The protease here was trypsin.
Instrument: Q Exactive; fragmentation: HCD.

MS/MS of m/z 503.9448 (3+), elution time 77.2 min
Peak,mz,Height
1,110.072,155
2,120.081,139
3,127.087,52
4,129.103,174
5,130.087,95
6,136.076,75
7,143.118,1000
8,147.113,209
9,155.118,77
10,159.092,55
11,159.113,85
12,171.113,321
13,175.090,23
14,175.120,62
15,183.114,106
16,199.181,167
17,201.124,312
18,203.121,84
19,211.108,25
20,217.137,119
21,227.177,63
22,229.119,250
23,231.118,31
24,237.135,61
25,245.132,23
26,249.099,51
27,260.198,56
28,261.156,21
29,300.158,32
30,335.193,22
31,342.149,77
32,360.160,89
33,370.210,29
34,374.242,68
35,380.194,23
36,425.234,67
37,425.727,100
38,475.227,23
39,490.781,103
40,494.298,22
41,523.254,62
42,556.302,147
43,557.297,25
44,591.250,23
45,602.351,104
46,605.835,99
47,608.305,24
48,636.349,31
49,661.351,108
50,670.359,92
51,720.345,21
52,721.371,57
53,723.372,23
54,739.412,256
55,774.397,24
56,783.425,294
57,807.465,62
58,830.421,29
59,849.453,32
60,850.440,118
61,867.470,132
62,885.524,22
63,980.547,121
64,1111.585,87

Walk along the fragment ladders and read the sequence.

Since the precursor at m/z 503.9448 has charge 3+, its neutral mass is 1508.813 Da.

Take water plus a proton (19.018) as the start and read the y series from the C-terminus:
y1 147.113: +128.095 = K
y2 260.198: +113.085 = L/I
y3 374.242: +114.044 = N
y5 602.351: +228.109 = a gap consistent with D + L/I, or E + V, or M + P
y6 739.412: +137.061 = H
y7 867.470: +128.058 = Q
y8 980.547: +113.077 = L/I
y9 1111.585: +131.038 = M
Last y -> MH+ (whole peptide): 398.23 = an open gap

b series | from N-terminus | start H+ (1.007):
b2 171.113: +170.106 = a gap consistent with A + V, or G + L/I
b3 300.158: +129.045 = E

Given the precursor mass, the b ion at 300.158 and the y ion at 1111.585 break bonds that are 99.08 apart: V

So far the sequence reads <gap 170.106>EVMLQH<gap 228.109>NLK, with masses in place of the unread parts. Leu and Ile weigh the same, so both are written L.

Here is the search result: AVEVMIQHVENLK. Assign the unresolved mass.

AV weighs 170.106, for the gap of 170.106.
VE weighs 228.111, for the gap of 228.109.
Whole peptide: calculated 1508.802 Da, measured 1508.813.

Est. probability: 99%
Fragment matches: imm H at 110.072, y1-H2O at 129.103, y1-NH3 at 130.087, a2 at 143.118, y1 at 147.113, b2 at 171.113, int(VE-CO) at 201.124, int(VM-CO) at 203.121, int(VE-H2O) at 211.108, int(MI-CO) at 217.137, int(VE) at 229.119, int(VM) at 231.118, int(HV) at 237.135, int(MI) at 245.132, y2 at 260.198, b3 at 300.158, int(EVM-H2O) at 342.149, int(EVM) at 360.160, y6++ at 370.210, y3 at 374.242, y7-H2O++ at 425.234, y7-NH3++ at 425.727, y8++ at 490.781, y9++ at 556.302, y5 at 602.351, y10++ at 605.835, y11-H2O++ at 661.351, y11++ at 670.359, y6 at 739.412, y7-H2O at 849.453, y7-NH3 at 850.440, y7 at 867.470, y8 at 980.547, y9 at 1111.585